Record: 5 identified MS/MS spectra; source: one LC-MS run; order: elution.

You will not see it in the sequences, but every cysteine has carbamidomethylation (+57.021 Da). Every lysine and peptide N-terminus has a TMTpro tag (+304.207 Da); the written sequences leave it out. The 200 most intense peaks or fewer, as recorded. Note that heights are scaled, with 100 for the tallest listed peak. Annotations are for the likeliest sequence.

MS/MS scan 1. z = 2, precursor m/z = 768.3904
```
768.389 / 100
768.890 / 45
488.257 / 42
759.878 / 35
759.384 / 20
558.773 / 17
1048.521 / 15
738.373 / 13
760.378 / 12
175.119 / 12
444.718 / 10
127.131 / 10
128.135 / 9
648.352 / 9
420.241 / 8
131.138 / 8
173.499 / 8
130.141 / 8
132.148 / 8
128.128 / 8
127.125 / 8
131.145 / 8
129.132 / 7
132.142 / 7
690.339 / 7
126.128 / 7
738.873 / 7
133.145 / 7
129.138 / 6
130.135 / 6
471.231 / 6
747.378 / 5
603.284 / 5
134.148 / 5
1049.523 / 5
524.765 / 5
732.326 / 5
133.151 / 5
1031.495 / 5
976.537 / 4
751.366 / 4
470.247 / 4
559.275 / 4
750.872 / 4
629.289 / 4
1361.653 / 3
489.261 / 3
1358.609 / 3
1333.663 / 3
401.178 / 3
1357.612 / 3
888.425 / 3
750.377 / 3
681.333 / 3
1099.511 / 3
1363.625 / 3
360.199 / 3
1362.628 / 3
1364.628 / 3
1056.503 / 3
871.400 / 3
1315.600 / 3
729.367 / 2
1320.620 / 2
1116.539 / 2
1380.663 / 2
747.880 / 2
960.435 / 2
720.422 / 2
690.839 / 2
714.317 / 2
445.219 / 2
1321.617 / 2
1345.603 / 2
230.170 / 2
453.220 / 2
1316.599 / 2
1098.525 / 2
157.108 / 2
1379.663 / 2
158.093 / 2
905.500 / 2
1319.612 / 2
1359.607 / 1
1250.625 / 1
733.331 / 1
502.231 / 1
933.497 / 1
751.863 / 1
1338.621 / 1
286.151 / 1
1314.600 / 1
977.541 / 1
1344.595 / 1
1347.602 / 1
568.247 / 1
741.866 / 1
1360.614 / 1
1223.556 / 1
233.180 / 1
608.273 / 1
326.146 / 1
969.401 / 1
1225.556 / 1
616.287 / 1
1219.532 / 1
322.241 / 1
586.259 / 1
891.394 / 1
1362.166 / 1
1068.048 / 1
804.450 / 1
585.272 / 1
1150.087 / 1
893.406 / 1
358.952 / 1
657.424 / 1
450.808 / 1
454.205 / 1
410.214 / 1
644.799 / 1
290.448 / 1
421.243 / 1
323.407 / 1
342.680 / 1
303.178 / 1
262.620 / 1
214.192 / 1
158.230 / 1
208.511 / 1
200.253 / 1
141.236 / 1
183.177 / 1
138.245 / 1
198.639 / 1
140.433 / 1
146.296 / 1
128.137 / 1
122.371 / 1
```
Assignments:
| m/z | ion |
|---|---|
| 175.119 | y1 +R |
| 303.178 | y2 +Q |
| 360.199 | y3 +G |
| 488.257 | y4 +Q |
| 603.284 | y5 +D |
| 732.326 | y6 +E |
| 888.425 | y7 +R |
| 444.718 | y7 2+ |
| 502.231 | y8 2+ +D |
| 1116.539 | y9 +L |
| 558.773 | y9 2+ |
| 420.241 | b1 +D |
| 648.352 | b3 +LD |
| 804.450 | b4 +R |
| 933.497 | b5 +E |
| 1048.521 | b6 +D |
| 524.765 | b6 2+ |
| 1361.653 | b9 +QGQ |
| 681.333 | b9 2+ |
| 157.108 | y1-H2O |
| 158.093 | y1-NH3 |
| 286.151 | y2-NH3 |
| 470.247 | y4-H2O |
| 471.231 | y4-NH3 |
| 585.272 | y5-H2O |
| 586.259 | y5-NH3 |
| 714.317 | y6-H2O |
| 871.400 | y7-NH3 |
| 1098.525 | y9-H2O |
| 1099.511 | y9-NH3 |
| 1031.495 | b6-NH3 |
| 905.500 | a5 |
| 1333.663 | a9 |
| 759.384 | prec-H2O 2+ |
| 759.878 | prec-NH3 2+ |
| 768.389 | prec 2+ |
| 401.178 | int(DRE) |
| 126.128 | reporter ion |
| 127.125 | reporter ion |
| 127.131 | reporter ion |
| 128.128 | reporter ion |
| 128.135 | reporter ion |
| 128.137 | reporter ion |
| 129.132 | reporter ion |
| 129.138 | reporter ion |
| 130.135 | reporter ion |
| 130.141 | reporter ion |
| 131.138 | reporter ion |
| 131.145 | reporter ion |
| 132.142 | reporter ion |
| 132.148 | reporter ion |
| 133.145 | reporter ion |
| 133.151 | reporter ion |
| 134.148 | reporter ion |
| 421.243 | b1 M+1 |
| 445.219 | y7 2+ M+1 |
| 489.261 | y4 M+1 |
| 559.275 | y9 2+ M+1 |
| 733.331 | y6 M+1 |
| 760.378 | prec-NH3 2+ M+1 |
| 768.890 | prec 2+ M+1 |
| 1049.523 | b6 M+1 |
Assignment: DLDREDQGQR
Probability correct: 99%
Elemental formula: C55[13C]7H103N19[15N]2O24 | Precursor error: +0.1 ppm | Intensity explained: 77% | Cleavages seen: 9 of 9 | Precursor neutral mass: 1534.766 Da | Residues the ladder does not order: none

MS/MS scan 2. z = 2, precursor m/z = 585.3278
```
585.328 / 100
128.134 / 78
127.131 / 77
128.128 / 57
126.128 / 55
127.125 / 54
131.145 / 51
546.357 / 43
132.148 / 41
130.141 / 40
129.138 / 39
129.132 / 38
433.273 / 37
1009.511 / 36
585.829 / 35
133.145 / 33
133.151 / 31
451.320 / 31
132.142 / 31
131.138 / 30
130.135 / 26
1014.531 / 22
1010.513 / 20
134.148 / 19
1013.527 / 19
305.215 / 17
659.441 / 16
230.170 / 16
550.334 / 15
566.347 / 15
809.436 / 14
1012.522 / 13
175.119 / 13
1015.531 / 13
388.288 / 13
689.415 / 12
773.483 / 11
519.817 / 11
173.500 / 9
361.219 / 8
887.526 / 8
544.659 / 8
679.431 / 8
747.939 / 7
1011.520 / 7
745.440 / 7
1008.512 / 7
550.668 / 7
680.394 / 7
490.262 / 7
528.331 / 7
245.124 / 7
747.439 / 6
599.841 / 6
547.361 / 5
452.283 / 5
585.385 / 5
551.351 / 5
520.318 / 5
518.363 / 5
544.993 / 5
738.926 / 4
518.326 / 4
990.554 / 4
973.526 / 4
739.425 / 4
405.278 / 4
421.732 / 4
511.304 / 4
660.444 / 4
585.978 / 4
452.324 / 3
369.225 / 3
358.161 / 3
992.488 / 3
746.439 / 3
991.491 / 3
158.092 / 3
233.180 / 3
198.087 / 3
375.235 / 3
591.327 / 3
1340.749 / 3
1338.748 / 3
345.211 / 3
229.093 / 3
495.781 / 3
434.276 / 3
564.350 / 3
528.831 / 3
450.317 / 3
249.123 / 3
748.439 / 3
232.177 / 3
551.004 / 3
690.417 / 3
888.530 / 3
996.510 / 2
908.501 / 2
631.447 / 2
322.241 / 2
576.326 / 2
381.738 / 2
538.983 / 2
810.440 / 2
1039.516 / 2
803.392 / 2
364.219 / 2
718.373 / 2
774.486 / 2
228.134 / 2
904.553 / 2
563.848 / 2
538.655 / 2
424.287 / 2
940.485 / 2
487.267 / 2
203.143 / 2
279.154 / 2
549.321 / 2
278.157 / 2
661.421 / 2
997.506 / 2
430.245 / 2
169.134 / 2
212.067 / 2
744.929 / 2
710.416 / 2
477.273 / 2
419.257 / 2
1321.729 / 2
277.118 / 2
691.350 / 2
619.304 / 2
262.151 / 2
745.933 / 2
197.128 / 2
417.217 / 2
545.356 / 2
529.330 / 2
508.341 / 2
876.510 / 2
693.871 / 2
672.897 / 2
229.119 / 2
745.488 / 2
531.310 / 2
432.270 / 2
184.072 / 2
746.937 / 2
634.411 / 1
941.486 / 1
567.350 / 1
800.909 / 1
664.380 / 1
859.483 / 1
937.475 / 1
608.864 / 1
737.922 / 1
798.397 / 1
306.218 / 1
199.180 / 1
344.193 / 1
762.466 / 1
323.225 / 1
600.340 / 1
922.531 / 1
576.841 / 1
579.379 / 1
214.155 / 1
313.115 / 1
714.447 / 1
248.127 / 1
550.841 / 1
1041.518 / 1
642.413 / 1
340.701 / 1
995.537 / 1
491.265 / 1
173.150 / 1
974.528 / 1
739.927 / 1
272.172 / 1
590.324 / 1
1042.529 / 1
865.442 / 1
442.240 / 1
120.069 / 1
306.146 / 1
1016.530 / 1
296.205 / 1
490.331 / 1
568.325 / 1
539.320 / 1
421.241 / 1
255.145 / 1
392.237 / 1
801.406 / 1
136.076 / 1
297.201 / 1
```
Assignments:
| m/z | ion |
|---|---|
| 175.119 | y1 +R |
| 262.151 | y2 +S |
| 361.219 | y3 +V |
| 490.262 | y4 +E |
| 619.304 | y5 +E |
| 718.373 | y6 +V |
| 452.283 | b1 +F |
| 551.351 | b2 +V |
| 680.394 | b3 +E |
| 809.436 | b4 +E |
| 908.501 | b5 +V |
| 995.537 | b6 +S |
| 158.092 | y1-NH3 |
| 245.124 | y2-NH3 |
| 344.193 | y3-NH3 |
| 424.287 | a1 |
| 576.326 | prec-H2O 2+ |
| 585.328 | prec 2+ |
| 305.215 | whole tag |
| 126.128 | reporter ion |
| 127.125 | reporter ion |
| 127.131 | reporter ion |
| 128.128 | reporter ion |
| 128.134 | reporter ion |
| 129.132 | reporter ion |
| 129.138 | reporter ion |
| 130.135 | reporter ion |
| 130.141 | reporter ion |
| 131.138 | reporter ion |
| 131.145 | reporter ion |
| 132.142 | reporter ion |
| 132.148 | reporter ion |
| 133.145 | reporter ion |
| 133.151 | reporter ion |
| 134.148 | reporter ion |
| 306.218 | whole tag M+1 |
| 491.265 | y4 M+1 |
| 585.829 | prec 2+ M+1 |
| 810.440 | b4 M+1 |
Assignment: FVEEVSR
Probability correct: 90%
Elemental formula: C46[13C]7H85N11[15N]2O16 | Precursor error: -0.2 ppm | Intensity explained: 57% | Cleavages seen: 6 of 6 | Precursor neutral mass: 1168.641 Da | Residues the ladder does not order: none

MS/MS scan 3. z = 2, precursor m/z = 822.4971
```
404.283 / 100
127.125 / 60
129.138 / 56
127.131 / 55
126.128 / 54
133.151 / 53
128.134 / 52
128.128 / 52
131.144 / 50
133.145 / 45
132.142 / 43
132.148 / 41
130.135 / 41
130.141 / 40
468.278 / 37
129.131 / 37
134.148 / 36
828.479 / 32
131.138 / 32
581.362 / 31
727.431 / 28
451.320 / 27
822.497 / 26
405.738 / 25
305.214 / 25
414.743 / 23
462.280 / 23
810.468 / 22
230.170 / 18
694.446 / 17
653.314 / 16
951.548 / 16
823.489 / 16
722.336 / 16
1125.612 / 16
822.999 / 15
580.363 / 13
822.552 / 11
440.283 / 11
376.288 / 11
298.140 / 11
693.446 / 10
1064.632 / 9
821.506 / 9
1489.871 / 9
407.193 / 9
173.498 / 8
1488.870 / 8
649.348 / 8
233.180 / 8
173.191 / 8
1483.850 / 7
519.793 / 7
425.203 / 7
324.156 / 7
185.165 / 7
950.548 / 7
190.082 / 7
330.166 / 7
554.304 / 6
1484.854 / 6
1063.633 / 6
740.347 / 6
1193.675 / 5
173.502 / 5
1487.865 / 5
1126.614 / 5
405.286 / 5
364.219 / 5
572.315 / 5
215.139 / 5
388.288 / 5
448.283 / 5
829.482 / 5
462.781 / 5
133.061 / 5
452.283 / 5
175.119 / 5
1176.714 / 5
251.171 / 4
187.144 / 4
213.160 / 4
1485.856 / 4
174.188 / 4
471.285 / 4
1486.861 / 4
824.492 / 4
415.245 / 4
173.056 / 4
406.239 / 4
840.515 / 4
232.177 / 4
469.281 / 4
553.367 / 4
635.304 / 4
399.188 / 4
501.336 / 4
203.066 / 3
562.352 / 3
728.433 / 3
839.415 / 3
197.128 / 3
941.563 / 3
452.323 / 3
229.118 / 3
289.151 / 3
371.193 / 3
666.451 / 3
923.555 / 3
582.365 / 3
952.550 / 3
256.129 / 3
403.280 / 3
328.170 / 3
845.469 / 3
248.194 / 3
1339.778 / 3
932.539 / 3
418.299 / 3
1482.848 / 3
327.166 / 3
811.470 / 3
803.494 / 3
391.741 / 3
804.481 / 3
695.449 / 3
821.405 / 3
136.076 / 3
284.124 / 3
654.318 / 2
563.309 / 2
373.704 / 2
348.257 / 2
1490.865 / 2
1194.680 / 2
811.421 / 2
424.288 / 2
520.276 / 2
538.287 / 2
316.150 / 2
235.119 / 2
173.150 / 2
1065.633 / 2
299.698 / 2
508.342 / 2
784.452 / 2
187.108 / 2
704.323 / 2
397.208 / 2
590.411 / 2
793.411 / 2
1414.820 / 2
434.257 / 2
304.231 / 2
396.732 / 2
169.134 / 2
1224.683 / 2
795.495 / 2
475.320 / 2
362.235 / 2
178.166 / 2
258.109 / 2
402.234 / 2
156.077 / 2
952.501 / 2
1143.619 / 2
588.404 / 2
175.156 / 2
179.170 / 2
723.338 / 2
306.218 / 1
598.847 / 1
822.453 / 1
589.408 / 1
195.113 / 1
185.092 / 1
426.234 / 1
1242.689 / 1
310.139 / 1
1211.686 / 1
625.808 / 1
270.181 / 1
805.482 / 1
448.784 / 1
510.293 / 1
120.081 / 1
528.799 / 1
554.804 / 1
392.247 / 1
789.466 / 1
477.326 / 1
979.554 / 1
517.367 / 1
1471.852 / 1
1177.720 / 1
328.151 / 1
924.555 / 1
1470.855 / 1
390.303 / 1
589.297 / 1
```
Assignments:
| m/z | ion |
|---|---|
| 451.320 | y1 +K |
| 580.363 | y2 +E |
| 693.446 | y3 +L |
| 950.548 | y5 +EQ |
| 1063.633 | y6 +L |
| 1176.714 | y7 +L |
| 468.278 | b1 +Y |
| 581.362 | b2 +L |
| 694.446 | b3 +L |
| 951.548 | b5 +EQ |
| 1064.632 | b6 +L |
| 1193.675 | b7 +E |
| 562.352 | y2-H2O |
| 803.494 | y4-H2O |
| 804.481 | y4-NH3 |
| 932.539 | y5-H2O |
| 440.283 | a1 |
| 553.367 | a2 |
| 666.451 | a3 |
| 923.555 | a5 |
| 822.497 | prec 2+ |
| 371.193 | int(LEQ) |
| 136.076 | Y immonium |
| 305.214 | whole tag |
| 126.128 | reporter ion |
| 127.125 | reporter ion |
| 127.131 | reporter ion |
| 128.128 | reporter ion |
| 128.134 | reporter ion |
| 129.131 | reporter ion |
| 129.138 | reporter ion |
| 130.135 | reporter ion |
| 130.141 | reporter ion |
| 131.138 | reporter ion |
| 131.144 | reporter ion |
| 132.142 | reporter ion |
| 132.148 | reporter ion |
| 133.145 | reporter ion |
| 133.151 | reporter ion |
| 134.148 | reporter ion |
| 306.218 | whole tag M+1 |
| 452.323 | y1 M+1 |
| 469.281 | b1 M+1 |
| 582.365 | b2 M+1 |
| 695.449 | b3 M+1 |
| 805.482 | y4-NH3 M+1 |
| 822.999 | prec 2+ M+1 |
| 924.555 | a5 M+1 |
| 952.550 | b5 M+1 |
| 1065.633 | b6 M+1 |
| 1177.720 | y7 M+1 |
| 1194.680 | b7 M+1 |
Assignment: YLLEQLEK
Probability correct: 98%
Elemental formula: C64[13C]14H128N12[15N]4O21 | Precursor error: +0.3 ppm | Intensity explained: 57% | Cleavages seen: 6 of 7 | Precursor neutral mass: 1642.980 Da | Residues the ladder does not order: E4-Q5

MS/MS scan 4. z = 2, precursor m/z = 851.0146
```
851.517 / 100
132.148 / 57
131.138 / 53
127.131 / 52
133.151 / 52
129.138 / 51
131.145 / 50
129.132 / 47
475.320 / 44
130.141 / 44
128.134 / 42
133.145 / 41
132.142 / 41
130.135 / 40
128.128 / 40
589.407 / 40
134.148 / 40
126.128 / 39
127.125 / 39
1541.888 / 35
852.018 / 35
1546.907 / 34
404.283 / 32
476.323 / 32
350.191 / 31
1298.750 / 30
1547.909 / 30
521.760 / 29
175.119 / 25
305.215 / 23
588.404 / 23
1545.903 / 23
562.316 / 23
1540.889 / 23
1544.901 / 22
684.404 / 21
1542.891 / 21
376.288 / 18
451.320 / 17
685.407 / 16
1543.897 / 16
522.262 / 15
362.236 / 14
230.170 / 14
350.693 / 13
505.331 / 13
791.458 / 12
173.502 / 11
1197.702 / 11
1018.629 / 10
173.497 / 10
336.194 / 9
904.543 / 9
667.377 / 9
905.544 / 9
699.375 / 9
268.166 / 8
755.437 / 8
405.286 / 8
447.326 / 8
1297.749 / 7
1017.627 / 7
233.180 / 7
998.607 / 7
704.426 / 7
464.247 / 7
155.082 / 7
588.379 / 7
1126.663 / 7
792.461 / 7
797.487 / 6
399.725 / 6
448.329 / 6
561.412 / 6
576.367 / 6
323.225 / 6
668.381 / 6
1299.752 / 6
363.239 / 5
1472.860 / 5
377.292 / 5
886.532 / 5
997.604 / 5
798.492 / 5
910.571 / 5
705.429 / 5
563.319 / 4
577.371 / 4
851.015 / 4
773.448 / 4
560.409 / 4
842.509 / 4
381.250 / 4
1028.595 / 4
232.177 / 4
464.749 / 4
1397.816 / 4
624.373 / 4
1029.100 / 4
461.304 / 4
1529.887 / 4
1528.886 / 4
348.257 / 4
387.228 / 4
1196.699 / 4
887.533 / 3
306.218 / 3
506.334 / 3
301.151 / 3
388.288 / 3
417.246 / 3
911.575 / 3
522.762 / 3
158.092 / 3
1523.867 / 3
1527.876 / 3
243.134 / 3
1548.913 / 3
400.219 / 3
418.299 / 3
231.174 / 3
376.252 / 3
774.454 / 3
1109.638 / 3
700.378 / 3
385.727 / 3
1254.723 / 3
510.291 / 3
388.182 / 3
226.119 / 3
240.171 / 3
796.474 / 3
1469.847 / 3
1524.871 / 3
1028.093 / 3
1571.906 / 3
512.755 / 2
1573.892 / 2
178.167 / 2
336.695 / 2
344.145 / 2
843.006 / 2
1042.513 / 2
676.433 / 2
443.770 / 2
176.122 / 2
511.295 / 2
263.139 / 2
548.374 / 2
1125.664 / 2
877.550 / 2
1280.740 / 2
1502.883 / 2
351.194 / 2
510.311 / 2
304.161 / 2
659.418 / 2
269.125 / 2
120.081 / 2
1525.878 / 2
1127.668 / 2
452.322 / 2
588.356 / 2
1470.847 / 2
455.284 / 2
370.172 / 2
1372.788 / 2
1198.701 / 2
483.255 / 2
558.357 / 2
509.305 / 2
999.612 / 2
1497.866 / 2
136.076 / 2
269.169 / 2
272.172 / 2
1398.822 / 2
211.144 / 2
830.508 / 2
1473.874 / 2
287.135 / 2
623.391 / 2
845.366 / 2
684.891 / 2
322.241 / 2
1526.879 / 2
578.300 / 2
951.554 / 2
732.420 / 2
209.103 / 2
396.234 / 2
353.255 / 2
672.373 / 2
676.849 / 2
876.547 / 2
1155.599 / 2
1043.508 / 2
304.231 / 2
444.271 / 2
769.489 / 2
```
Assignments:
| m/z | ion |
|---|---|
| 175.119 | y1 +R |
| 304.161 | y2 +E |
| 417.246 | y3 +L |
| 684.404 | y6 +PGI |
| 797.487 | y7 +I |
| 910.571 | y8 +I |
| 997.604 | y9 +S |
| 1125.664 | y10 +Q |
| 1196.699 | y11 +A |
| 1297.749 | y12 +T |
| 404.283 | b1 +V |
| 505.331 | b2 +T |
| 576.367 | b3 +A |
| 704.426 | b4 +Q |
| 791.458 | b5 +S |
| 904.543 | b6 +I |
| 1017.627 | b7 +I |
| 158.092 | y1-NH3 |
| 287.135 | y2-NH3 |
| 400.219 | y3-NH3 |
| 667.377 | y6-NH3 |
| 558.357 | b3-H2O |
| 773.448 | b5-H2O |
| 886.532 | b6-H2O |
| 376.288 | a1 |
| 548.374 | a3 |
| 676.433 | a4 |
| 876.547 | a6 |
| 842.509 | prec-NH3 2+ |
| 851.015 | prec 2+ |
| 268.166 | int(IPG) |
| 301.151 | int(TAQ) |
| 381.250 | int(IIPG) |
| 388.182 | int(TAQS) |
| 510.291 | int(PGILE) |
| 305.215 | whole tag |
| 126.128 | reporter ion |
| 127.125 | reporter ion |
| 127.131 | reporter ion |
| 128.128 | reporter ion |
| 128.134 | reporter ion |
| 129.132 | reporter ion |
| 129.138 | reporter ion |
| 130.135 | reporter ion |
| 130.141 | reporter ion |
| 131.138 | reporter ion |
| 131.145 | reporter ion |
| 132.142 | reporter ion |
| 132.148 | reporter ion |
| 133.145 | reporter ion |
| 133.151 | reporter ion |
| 134.148 | reporter ion |
| 176.122 | y1 M+1 |
| 269.169 | int(IPG) M+1 |
| 306.218 | whole tag M+1 |
| 377.292 | a1 M+1 |
| 405.286 | b1 M+1 |
| 506.334 | b2 M+1 |
| 577.371 | b3 M+1 |
| 668.381 | y6-NH3 M+1 |
| 685.407 | y6 M+1 |
| 705.429 | b4 M+1 |
| 774.454 | b5-H2O M+1 |
| 792.461 | b5 M+1 |
| 798.492 | y7 M+1 |
| 843.006 | prec-NH3 2+ M+1 |
| 887.533 | b6-H2O M+1 |
| 905.544 | b6 M+1 |
| 911.575 | y8 M+1 |
Assignment: VTAQSIIPGILER
Probability correct: 99%
Elemental formula: C70[13C]7H134N18[15N]2O22 | Precursor error: -0.6 ppm | Intensity explained: 51% | Cleavages seen: 10 of 12 | Precursor neutral mass: 1700.015 Da | Residues the ladder does not order: P8-I10

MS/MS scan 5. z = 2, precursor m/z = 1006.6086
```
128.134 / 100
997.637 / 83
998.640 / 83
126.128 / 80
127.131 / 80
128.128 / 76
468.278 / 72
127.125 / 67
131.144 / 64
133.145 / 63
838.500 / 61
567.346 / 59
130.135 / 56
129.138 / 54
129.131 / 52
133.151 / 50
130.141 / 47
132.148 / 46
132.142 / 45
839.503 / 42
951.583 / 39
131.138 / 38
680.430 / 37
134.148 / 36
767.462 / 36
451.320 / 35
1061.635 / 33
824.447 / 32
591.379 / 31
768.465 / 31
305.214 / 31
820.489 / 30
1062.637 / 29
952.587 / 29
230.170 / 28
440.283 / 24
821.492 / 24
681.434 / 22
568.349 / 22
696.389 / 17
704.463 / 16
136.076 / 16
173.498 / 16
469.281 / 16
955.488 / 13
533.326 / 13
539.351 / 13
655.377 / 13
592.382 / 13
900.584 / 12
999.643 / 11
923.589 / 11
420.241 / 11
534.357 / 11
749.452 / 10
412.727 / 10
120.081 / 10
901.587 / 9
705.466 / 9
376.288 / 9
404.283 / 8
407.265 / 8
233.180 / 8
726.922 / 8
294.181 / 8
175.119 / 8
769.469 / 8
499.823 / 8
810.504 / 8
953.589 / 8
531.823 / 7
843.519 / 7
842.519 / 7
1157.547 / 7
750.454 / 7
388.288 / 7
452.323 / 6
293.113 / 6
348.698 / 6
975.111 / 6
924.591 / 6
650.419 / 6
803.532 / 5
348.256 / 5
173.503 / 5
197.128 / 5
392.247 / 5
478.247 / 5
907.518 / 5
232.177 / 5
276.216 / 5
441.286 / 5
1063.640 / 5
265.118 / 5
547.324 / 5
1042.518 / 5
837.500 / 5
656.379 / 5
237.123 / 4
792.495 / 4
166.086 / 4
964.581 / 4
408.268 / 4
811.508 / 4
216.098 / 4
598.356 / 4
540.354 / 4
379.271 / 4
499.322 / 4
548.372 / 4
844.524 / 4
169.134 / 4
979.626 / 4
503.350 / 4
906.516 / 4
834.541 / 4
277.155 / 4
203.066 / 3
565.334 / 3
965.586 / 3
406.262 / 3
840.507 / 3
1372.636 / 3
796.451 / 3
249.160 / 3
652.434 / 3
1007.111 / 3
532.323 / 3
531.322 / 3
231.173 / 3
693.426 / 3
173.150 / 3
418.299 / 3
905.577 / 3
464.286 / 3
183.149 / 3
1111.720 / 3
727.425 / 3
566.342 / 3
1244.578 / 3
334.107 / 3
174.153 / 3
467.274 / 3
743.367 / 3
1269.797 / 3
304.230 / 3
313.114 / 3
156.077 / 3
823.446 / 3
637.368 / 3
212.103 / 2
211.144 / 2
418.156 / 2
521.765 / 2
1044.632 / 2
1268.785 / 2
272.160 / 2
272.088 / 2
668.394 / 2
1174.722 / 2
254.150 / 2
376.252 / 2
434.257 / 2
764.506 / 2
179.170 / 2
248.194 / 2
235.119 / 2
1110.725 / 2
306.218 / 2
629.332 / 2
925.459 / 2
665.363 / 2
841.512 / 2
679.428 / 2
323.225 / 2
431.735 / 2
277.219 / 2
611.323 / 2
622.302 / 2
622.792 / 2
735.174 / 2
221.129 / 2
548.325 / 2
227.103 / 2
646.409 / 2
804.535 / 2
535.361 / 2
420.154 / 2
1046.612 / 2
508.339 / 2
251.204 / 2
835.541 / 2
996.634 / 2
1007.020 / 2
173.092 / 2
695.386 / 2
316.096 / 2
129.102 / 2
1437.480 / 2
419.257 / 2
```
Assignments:
| m/z | ion |
|---|---|
| 451.320 | y1 +K |
| 598.356 | y2 +M(ox) |
| 655.377 | y3 +G |
| 964.581 | y6 +PVL |
| 1061.635 | y7 +P |
| 531.322 | y7 2+ |
| 1174.722 | y8 +I |
| 468.278 | b1 +Y |
| 567.346 | b2 +V |
| 680.430 | b3 +I |
| 767.462 | b4 +S |
| 838.500 | b5 +A |
| 951.583 | b6 +I |
| 534.357 | y2-CH4SO |
| 591.379 | y3-CH4SO |
| 637.368 | y3-H2O |
| 704.463 | y4-CH4SO |
| 750.454 | y4-H2O |
| 803.532 | y5-CH4SO |
| 900.584 | y6-CH4SO |
| 997.637 | y7-CH4SO |
| 499.322 | y7-CH4SO 2+ |
| 1110.725 | y8-CH4SO |
| 1268.785 | y10-CH4SO |
| 749.452 | b4-H2O |
| 820.489 | b5-H2O |
| 440.283 | a1 |
| 539.351 | a2 |
| 652.434 | a3 |
| 810.504 | a5 |
| 923.589 | a6 |
| 169.134 | int(PV-CO) |
| 183.149 | int(IP-CO) |
| 197.128 | int(PV) |
| 211.144 | int(IP) |
| 254.150 | int(ISA-H2O) |
| 272.160 | int(ISA) |
| 294.181 | int(PPV) |
| 407.265 | int(IPPV) |
| 464.286 | int(PPVLG) |
| 611.323 | int(PPVLGM(ox)) |
| 136.076 | Y immonium |
| 305.214 | whole tag |
| 126.128 | reporter ion |
| 127.125 | reporter ion |
| 127.131 | reporter ion |
| 128.128 | reporter ion |
| 128.134 | reporter ion |
| 129.131 | reporter ion |
| 129.138 | reporter ion |
| 130.135 | reporter ion |
| 130.141 | reporter ion |
| 131.138 | reporter ion |
| 131.144 | reporter ion |
| 132.142 | reporter ion |
| 132.148 | reporter ion |
| 133.145 | reporter ion |
| 133.151 | reporter ion |
| 134.148 | reporter ion |
| 306.218 | whole tag M+1 |
| 408.268 | int(IPPV) M+1 |
| 441.286 | a1 M+1 |
| 452.323 | y1 M+1 |
| 469.281 | b1 M+1 |
| 535.361 | y2-CH4SO M+1 |
| 540.354 | a2 M+1 |
| 568.349 | b2 M+1 |
| 592.382 | y3-CH4SO M+1 |
| 656.379 | y3 M+1 |
| 681.434 | b3 M+1 |
| 705.466 | y4-CH4SO M+1 |
| 768.465 | b4 M+1 |
| 769.469 | b4 M+2 |
| 804.535 | y5-CH4SO M+1 |
| 811.508 | a5 M+1 |
| 821.492 | b5-H2O M+1 |
| 839.503 | b5 M+1 |
| 840.507 | b5 M+2 |
| 841.512 | b5 M+3 |
| 901.587 | y6-CH4SO M+1 |
| 924.591 | a6 M+1 |
| 952.587 | b6 M+1 |
| 953.589 | b6 M+2 |
| 965.586 | y6 M+1 |
| 998.640 | y7-CH4SO M+1 |
| 999.643 | y7-CH4SO M+2 |
| 1062.637 | y7 M+1 |
| 1063.640 | y7 M+2 |
| 1111.720 | y8-CH4SO M+1 |
| 1269.797 | y10-CH4SO M+1 |
Assignment: YVISAIPPVLGM(ox)K
Probability correct: 99%
Elemental formula: C82[13C]14H160N16[15N]4O23S | Precursor error: -0.5 ppm | Intensity explained: 81% | Cleavages seen: 10 of 12 | Precursor neutral mass: 2011.203 Da | Residues the ladder does not order: P8-L10

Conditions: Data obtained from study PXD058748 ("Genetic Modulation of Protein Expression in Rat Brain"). organism=Rattus norvegicus. The digestion used trypsin. Mass spectrometer: Orbitrap Fusion. Fragmentation method: HCD.